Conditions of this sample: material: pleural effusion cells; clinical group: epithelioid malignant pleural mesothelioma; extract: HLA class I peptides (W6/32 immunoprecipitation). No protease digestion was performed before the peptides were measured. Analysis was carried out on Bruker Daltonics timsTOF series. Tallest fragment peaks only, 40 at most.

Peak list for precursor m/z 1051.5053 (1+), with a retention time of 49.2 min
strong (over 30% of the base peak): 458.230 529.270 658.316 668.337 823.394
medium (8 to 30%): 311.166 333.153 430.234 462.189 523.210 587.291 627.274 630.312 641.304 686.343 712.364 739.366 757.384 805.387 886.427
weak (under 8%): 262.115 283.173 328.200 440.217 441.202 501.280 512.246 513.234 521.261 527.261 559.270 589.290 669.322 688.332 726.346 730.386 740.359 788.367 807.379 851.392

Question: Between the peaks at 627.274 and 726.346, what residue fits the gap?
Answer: The distance between the peaks is 99.072, which fits the residue mass of valine (V), 99.068.

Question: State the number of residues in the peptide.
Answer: It has 9 residues.

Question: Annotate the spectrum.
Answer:
513.234: y4+
627.274: y5+
726.346: y6+
823.394: y7+
686.343: b6+
757.384: b7+
886.427: b8+
805.387: y7-H2O+
668.337: b6-H2O+
669.322: b6-NH3+
740.359: b7-NH3+
262.115: internal NF
311.166: internal PVN
333.153: internal NFA
458.230: internal PVNF
462.189: internal NFAE
529.270: internal PVNFA
658.316: internal PVNFAE

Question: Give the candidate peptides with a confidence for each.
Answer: EVPVNFAEF [firm]